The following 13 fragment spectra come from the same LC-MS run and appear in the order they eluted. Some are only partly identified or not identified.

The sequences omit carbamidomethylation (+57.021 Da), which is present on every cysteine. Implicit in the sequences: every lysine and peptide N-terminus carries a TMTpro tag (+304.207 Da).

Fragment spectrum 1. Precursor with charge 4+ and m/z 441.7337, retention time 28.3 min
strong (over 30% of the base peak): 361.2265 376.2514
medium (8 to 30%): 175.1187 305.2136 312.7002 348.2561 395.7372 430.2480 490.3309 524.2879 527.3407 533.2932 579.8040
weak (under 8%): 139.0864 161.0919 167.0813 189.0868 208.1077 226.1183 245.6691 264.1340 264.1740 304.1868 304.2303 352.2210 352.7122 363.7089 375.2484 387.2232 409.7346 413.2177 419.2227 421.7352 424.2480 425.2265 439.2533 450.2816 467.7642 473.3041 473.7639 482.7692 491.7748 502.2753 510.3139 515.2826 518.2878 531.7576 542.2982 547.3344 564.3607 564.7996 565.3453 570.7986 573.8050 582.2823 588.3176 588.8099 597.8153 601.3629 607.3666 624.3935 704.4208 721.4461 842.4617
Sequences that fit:
  APQTSSS[Phospho]PPPVRR (98%)
PTMs: phosphorylation on S7 | Backbone bonds with an ion: 8 of 12
Ions assigned:
376.2514: b1
361.2265: y6 2+
312.7002: y5 2+
175.1187: y1
348.2561: a1
533.2932: y10-H3PO4 2+
395.7372: y7-H3PO4 2+
305.2136: tag ion
527.3407: y4
226.1183: int. PQ
624.3935: y5
601.3629: b3
607.3666: y5-NH3
439.2533: y8-H3PO4 2+
482.7692: y9-H3PO4 2+
721.4461: y6
510.3139: y4-NH3
264.1740: y4 2+
547.3344: int. PPPVR
352.7122: y6-NH3 2+
450.2816: int. PPVR
473.3041: b2
304.1868: y5-NH3 2+
161.0919: int. TS-CO
704.4208: y6-NH3
531.7576: y9 2+
582.2823: y10 2+
189.0868: int. TS

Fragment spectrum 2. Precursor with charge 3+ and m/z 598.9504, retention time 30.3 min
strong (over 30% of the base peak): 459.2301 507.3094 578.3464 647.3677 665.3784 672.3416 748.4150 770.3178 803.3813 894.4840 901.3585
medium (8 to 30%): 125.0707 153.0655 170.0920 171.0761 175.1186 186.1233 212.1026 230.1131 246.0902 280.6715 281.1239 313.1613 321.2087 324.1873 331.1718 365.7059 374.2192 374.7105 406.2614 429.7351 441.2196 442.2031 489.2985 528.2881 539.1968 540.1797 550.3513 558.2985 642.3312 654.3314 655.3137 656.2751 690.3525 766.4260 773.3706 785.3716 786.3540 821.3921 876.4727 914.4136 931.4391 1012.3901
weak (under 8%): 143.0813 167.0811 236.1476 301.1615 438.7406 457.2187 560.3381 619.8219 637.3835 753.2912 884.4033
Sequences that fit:
  TTASTQMNVQSS[Phospho]R (90%)
  TTASTQMNVQS[Phospho]SR (10%)
Localization is not certain.
PTMs: phosphorylation on S12 | Backbone bonds with an ion: 9 of 12
Ions assigned (best match):
578.3464: b3
665.3784: b4
803.3813: y7-H3PO4
672.3416: y6-H3PO4
647.3677: b4-H2O
507.3094: b2
894.4840: b6
770.3178: y6
748.4150: b5-H2O
459.2301: y4-H3PO4
901.3585: y7
489.2985: b2-H2O
331.1718: y3-H3PO4
558.2985: y5-H3PO4
766.4260: b5
406.2614: b1
230.1131: int. TQ
656.2751: y5
539.1968: y4-H2O
876.4727: b6-H2O
175.1186: y1
550.3513: a3
540.1797: y4-NH3
931.4391: y8-H3PO4
246.0902: int. MN
1012.3901: y8-NH3
212.1026: int. TQ-H2O
560.3381: b3-H2O
753.2912: y6-NH3
637.3835: a4

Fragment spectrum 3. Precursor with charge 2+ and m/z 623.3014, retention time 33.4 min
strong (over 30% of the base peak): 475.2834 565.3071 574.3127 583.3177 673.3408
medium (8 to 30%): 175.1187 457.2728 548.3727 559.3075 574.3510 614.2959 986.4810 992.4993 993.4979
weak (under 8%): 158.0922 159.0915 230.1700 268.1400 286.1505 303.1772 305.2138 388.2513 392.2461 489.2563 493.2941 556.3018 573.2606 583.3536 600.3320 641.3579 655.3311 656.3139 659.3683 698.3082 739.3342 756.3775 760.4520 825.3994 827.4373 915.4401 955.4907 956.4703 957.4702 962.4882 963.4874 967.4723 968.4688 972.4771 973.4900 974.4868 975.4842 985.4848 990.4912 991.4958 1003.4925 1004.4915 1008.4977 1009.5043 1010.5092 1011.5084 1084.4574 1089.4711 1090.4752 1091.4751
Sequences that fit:
  ST[Phospho]PSWQR (98%)
PTMs: phosphorylation on T2 | Backbone bonds with an ion: 5 of 6
Ions assigned:
574.3127: p-H3PO4 2+
673.3408: y5
475.2834: b2-H3PO4
175.1187: y1
614.2959: p-H2O 2+
159.0915: immonium W
655.3311: y5-H2O
489.2563: y3
303.1772: y2
656.3139: y5-NH3
286.1505: y2-NH3
392.2461: b1
756.3775: y6-H3PO4
739.3342: b4-H2O
573.2606: b2
305.2138: tag ion
158.0922: y1-NH3
659.3683: b4-H3PO4

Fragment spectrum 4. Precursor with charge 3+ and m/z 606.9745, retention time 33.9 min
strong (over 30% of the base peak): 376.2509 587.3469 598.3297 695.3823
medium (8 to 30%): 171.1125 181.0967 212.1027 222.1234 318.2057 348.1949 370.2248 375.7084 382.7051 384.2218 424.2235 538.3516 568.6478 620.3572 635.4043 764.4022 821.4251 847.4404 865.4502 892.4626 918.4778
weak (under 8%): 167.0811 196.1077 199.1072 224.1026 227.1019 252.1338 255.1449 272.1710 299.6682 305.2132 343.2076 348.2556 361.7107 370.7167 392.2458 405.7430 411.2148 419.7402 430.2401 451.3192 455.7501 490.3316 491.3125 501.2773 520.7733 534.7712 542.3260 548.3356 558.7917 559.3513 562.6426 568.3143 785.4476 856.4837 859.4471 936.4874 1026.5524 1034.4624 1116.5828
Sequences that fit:
  APNPTATS[Phospho]PPASAPR (98%)
PTMs: phosphorylation on S8 | Backbone bonds with an ion: 10 of 14
Ions assigned:
587.3469: b3
376.2509: b1
695.3823: y7
598.3297: y6
348.1949: y7 2+
181.0967: int. PT-H2O
171.1125: int. PT-CO
865.4502: y9-H3PO4
764.4022: y8-H3PO4
212.1027: int. PN
382.7051: y8-H3PO4 2+
1026.5524: b8-H3PO4
299.6682: y6 2+
936.4874: y10-H3PO4
272.1710: y2
856.4837: b6
199.1072: int. PT
501.2773: y5
559.3513: a3
430.2401: y4
785.4476: b5
1034.4624: y10
348.2556: a1
305.2132: tag ion
255.1449: y2-NH3
343.2076: y3

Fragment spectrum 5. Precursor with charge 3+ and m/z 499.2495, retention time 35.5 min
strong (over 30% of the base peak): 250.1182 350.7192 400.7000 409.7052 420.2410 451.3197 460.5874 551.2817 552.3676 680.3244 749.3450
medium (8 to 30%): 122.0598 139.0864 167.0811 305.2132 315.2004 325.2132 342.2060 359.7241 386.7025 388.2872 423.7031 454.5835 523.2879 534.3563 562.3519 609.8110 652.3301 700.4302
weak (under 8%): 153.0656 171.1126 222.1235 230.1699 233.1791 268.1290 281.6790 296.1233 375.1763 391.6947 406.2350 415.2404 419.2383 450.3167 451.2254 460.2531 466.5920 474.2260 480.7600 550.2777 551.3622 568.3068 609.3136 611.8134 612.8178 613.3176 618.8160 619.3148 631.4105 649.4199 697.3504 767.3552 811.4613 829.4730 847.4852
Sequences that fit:
  DMES[Phospho]PTK (99%)
PTMs: phosphorylation on S4 | Backbone bonds with an ion: 6 of 6
Ions assigned:
420.2410: b1
552.3676: y2
551.2817: b2
451.3197: y1
680.3244: b3
749.3450: b4-H3PO4
359.7241: y4-H3PO4 2+
523.2879: a2
652.3301: a3
305.2132: tag ion
534.3563: y2-H2O
325.2132: y3 2+
649.4199: y3
466.5920: p-H3PO4 3+
631.4105: y3-H2O
847.4852: y5-H3PO4

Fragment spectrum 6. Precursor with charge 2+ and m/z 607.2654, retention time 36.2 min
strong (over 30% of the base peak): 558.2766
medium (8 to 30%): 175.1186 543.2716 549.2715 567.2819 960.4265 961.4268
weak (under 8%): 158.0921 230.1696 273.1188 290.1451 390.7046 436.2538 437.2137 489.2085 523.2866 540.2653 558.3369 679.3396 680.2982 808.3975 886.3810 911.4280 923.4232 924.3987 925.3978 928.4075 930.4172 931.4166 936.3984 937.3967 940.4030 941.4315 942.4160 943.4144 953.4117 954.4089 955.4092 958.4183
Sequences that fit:
  MSS[Phospho]SFDR (50%)
  MSSS[Phospho]FDR (50%)
Localization is not certain.
Ions assigned (best match):
558.2766: p-H3PO4 2+
175.1186: y1
941.4315: b6-H3PO4
523.2866: b2
436.2538: b1
437.2137: y3
679.3396: b4-H3PO4
158.0921: y1-NH3
273.1188: y2-NH3
680.2982: y6-H3PO4
290.1451: y2

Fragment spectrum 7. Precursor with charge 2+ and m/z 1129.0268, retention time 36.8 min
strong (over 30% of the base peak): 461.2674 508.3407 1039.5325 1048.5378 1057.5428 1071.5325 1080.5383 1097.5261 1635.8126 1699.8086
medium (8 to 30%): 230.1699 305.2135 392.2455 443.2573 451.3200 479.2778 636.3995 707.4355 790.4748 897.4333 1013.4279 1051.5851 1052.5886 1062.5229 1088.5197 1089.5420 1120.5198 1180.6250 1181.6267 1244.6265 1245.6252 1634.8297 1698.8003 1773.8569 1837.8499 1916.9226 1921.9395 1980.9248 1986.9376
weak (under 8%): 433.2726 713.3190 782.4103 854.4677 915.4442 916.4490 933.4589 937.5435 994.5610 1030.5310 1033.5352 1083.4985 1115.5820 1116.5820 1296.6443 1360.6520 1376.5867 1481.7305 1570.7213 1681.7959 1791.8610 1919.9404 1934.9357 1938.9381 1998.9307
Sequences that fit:
  SS[Phospho]PGGQDEGGFM[Oxidation]AQGK (99%)
PTMs: phosphorylation on S2 and oxidation on M12 | Backbone bonds with an ion: 10 of 15
Ions assigned:
461.2674: b2-H3PO4
508.3407: y2
305.2135: tag ion
707.4355: y4
392.2455: b1
451.3200: y1
790.4748: y5-CH4SO
636.3995: y3
1013.4279: b7
1120.5198: p-NH3 2+
1180.6250: y9-CH4SO
1051.5851: y8-CH4SO
1698.8003: y14
1245.6252: y9 M+1
1244.6265: y9
1116.5820: y8 M+1
916.4490: b7-H3PO4 M+1
1115.5820: y8
915.4442: b7-H3PO4
994.5610: y7-CH4SO
713.3190: b4
854.4677: y5
937.5435: y6-CH4SO

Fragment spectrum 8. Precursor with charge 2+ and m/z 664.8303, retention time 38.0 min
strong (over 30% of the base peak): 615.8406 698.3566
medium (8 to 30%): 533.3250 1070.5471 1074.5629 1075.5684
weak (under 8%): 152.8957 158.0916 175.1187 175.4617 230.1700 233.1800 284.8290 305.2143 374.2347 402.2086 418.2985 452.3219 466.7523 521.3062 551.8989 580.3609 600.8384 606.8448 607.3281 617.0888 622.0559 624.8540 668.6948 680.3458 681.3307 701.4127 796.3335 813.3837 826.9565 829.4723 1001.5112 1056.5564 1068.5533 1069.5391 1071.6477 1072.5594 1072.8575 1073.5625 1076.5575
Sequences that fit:
  LDPAQS[Phospho]ASR (90%)
  LDPAQSAS[Phospho]R (5%)
Localization is not certain.
PTMs: phosphorylation on S6 | Backbone bonds with an ion: 5 of 8
Ions assigned (best match):
615.8406: p-H3PO4 2+
698.3566: y7-H3PO4
533.3250: b2
796.3335: y7
175.1187: y1
701.4127: b4
418.2985: b1
1056.5564: b8-H3PO4
813.3837: y8-H3PO4
158.0916: y1-NH3
402.2086: y4-H3PO4
305.2143: tag ion
829.4723: b5

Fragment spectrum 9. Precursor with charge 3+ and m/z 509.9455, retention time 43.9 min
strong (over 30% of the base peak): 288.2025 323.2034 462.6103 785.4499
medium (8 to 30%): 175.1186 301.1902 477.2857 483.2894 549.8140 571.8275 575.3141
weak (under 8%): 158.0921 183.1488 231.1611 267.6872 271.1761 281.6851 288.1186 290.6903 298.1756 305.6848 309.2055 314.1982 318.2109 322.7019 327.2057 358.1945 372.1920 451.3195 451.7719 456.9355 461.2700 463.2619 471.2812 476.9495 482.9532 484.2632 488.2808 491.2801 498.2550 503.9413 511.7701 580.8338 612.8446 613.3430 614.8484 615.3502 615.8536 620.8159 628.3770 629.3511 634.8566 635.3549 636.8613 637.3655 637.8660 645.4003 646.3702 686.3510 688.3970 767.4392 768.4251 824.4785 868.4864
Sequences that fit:
  RTT[Phospho]PLSAEIR (98%)
PTMs: phosphorylation on T3 | Backbone bonds with an ion: 8 of 9
Ions assigned:
323.2034: b3-H3PO4 2+
785.4499: y7
288.2025: y2
477.2857: p-H3PO4 3+
175.1186: y1
575.3141: y5
571.8275: b8-H3PO4 2+
372.1920: b3 2+
645.4003: b3-H3PO4
620.8159: b8 2+
231.1611: b1 2+
158.0921: y1-NH3
688.3970: y6
488.2808: y4
498.2550: int. PLSAE
868.4864: y8-H3PO4
767.4392: y7-H2O
271.1761: y2-NH3
503.9413: p-H2O 3+
768.4251: y7-NH3
511.7701: b6-H2O 2+
288.1186: int. SAE
298.1756: int. PLS
281.6851: b2 2+

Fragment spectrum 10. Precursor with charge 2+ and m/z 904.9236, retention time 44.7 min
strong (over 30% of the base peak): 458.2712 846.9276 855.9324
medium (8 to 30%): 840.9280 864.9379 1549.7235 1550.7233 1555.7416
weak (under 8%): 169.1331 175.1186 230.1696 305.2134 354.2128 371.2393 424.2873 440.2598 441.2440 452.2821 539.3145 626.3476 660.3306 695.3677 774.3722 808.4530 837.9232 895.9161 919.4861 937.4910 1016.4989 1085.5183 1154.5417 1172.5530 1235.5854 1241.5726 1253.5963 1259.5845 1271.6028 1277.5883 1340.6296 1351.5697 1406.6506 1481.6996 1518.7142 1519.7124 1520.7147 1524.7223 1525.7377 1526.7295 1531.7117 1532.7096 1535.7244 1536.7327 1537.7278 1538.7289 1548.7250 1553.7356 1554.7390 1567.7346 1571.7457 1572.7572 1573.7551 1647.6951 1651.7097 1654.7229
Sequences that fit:
  FSSS[Phospho]IENSDSPVR (98%)
PTMs: phosphorylation on S4 | Backbone bonds with an ion: 9 of 12
Ions assigned:
855.9324: p-H3PO4 2+
458.2712: y4
175.1186: y1
774.3722: y7
452.2821: b1
1259.5845: y12-H3PO4
1253.5963: b9-H3PO4
1016.4989: y9
895.9161: p-H2O 2+
354.2128: y3-NH3
695.3677: b4-H3PO4
371.2393: y3
539.3145: b2
424.2873: a1
808.4530: b5-H3PO4
1172.5530: y11-H3PO4
305.2134: tag ion
1351.5697: b9
1085.5183: y10-H3PO4
441.2440: y4-NH3
660.3306: y6
1340.6296: b10-H3PO4
626.3476: b3
440.2598: y4-H2O
937.4910: b6-H3PO4

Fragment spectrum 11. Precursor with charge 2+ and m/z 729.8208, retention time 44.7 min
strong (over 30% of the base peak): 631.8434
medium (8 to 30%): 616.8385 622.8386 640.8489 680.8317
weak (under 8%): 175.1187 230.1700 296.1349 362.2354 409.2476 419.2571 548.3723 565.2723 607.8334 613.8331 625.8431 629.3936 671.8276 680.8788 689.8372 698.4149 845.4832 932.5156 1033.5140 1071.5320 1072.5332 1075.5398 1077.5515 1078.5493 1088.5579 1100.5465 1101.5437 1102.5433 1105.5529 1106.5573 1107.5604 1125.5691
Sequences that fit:
  GGPIS[Phospho]FSS[Phospho]SR (45%)
  GGPIS[Phospho]FSSS[Phospho]R (40%)
  other (15%)
Localization is not certain.
Ions assigned (best match):
680.8317: p-H3PO4 2+
175.1187: y1
698.4149: b5-H3PO4
932.5156: b7-H3PO4
419.2571: b2
565.2723: y5-H3PO4
629.3936: b4
845.4832: b6-H3PO4
362.2354: b1

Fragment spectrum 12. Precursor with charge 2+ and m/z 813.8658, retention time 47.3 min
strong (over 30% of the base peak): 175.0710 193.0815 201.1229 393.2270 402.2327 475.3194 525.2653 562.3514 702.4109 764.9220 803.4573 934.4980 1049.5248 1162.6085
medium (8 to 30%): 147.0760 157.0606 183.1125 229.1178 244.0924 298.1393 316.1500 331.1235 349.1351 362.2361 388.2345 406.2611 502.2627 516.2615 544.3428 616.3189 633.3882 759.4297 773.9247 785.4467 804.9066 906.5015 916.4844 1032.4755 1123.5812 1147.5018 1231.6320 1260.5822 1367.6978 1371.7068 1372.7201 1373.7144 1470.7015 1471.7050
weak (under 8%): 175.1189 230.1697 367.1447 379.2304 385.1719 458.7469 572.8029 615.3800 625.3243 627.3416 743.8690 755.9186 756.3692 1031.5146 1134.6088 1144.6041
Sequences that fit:
  GLSAS[Phospho]TMDLSSSS (90%)
  GLSAST[Phospho]MDLSSSS (10%)
Localization is not certain.
PTMs: phosphorylation on S5 | Backbone bonds with an ion: 8 of 12
Ions assigned (best match):
934.4980: b7-H3PO4
1049.5248: b8-H3PO4
175.0710: y2-H2O
803.4573: b6-H3PO4
1162.6085: b9-H3PO4
201.1229: int. LS
193.0815: y2
475.3194: b2
562.3514: b3
702.4109: b5-H3PO4
633.3882: b4
1147.5018: b8
1032.4755: b7
544.3428: b3-H2O
362.2361: b1
183.1125: int. LS-H2O
316.1500: int. DLS
298.1393: int. DLS-H2O
229.1178: int. DL
349.1351: y4-H2O
1260.5822: b9
367.1447: y4
615.3800: b4-H2O

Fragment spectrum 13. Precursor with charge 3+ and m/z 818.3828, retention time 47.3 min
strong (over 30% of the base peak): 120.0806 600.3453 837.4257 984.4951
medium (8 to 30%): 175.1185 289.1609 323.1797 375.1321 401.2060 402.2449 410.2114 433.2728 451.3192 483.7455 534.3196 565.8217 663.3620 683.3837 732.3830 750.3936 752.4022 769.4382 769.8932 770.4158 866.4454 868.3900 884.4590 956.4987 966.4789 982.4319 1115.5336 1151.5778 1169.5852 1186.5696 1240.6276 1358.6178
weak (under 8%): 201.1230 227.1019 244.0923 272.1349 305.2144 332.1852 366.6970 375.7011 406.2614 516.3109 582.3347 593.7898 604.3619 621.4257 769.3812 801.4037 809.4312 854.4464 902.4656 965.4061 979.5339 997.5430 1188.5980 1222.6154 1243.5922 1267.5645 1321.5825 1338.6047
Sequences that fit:
  QTESSFMAGDINST[Phospho]PTLNR (98%)
PTMs: phosphorylation on T14 | Backbone bonds with an ion: 16 of 18
Ions assigned:
120.0806: immonium F
600.3453: y5
984.4951: b6
837.4257: b5
663.3620: b3
750.3936: b4
289.1609: y2
1358.6178: b10
1115.5336: b7
884.4590: y8-H3PO4
534.3196: b2
683.3837: y6-H3PO4
966.4789: b6-H2O
433.2728: b1
1169.5852: y11-H3PO4
982.4319: y8
770.4158: y7-H3PO4
175.1185: y1
956.4987: a6
1240.6276: y12-H3PO4
402.2449: y3
732.3830: b4-H2O
868.3900: y7
1186.5696: b8
375.1321: int. MAGD
244.0923: int. AGD
997.5430: y9-H3PO4
1267.5645: y11
809.4312: a5
272.1349: y2-NH3
1338.6047: y12
305.2144: tag ion
1243.5922: b9
1321.5825: y12-NH3
516.3109: b2-H2O
965.4061: y8-NH3
582.3347: y5-H2O

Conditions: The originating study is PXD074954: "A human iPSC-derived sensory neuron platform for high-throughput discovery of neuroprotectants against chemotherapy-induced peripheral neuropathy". Sample: Homo sapiens. The sample: run type: fraction series; extract: Fe-NTA phosphopeptide enrichment; fraction: 23. The proteins underwent trypsin digestion. Instrument and fragmentation method: Orbitrap Ascend, HCD.